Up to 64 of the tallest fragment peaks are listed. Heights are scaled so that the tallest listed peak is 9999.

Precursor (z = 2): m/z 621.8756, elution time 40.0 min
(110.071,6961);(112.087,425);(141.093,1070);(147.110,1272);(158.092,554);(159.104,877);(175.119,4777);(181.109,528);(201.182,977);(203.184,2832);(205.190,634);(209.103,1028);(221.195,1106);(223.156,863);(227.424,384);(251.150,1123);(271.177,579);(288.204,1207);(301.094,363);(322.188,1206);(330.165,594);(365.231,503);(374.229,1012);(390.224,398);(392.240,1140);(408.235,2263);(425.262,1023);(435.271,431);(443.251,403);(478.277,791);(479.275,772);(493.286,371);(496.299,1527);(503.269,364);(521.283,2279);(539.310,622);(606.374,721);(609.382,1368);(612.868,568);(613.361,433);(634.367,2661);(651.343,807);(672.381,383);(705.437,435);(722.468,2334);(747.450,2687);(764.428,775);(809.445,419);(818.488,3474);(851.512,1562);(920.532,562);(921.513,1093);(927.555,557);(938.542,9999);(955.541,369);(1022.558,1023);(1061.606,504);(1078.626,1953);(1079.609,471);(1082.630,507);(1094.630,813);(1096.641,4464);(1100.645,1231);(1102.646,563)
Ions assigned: 175.119 is y1, 288.204 is y2, 425.262 is y3, 496.299 is y4, 609.382 is y5, 722.468 is y6, 851.512 is y7, 392.240 is b1, 521.283 is b2, 634.367 is b3, 747.450 is b4, 818.488 is b5, 955.541 is b6, 478.277 is b6++, 158.092 is y1-NH3, 271.177 is y2-NH3, 408.235 is y3-NH3, 479.275 is y4-NH3, 705.437 is y6-NH3, 503.269 is b2-H2O, 493.286 is a2, 606.374 is a3, 927.555 is a6, 612.868 is parent-H2O++, 613.361 is parent-NH3++, 181.109 is internal-AH-CO, 209.103 is internal-AH, 223.156 is internal-HL-CO, 251.150 is internal-HL, 322.188 is internal-LAH, 435.271 is internal-LLAH, 110.071 is Imm-H, 112.087 is Imm-R-NH3
Suggested sequence: [iTRAQ8plex]-SELLAHLR [almost certain]
Chemical formula: C48[13C]7H95N16[15N]O15
Monoisotopic mass: 1241.7399 Da
Error: -2.6 ppm
Matched intensity: 55%
Bond coverage: 7 of 7
Order taken from the database: none

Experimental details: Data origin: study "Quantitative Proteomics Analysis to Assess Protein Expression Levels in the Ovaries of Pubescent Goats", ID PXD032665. Sampled organism(s): Capra hircus. Sample details: strain: Anhui white goat; material: ovary; itraq mix: prepubertal and pubertal ovaries. Protein cleavage by trypsin. Instrument: Q Exactive HF.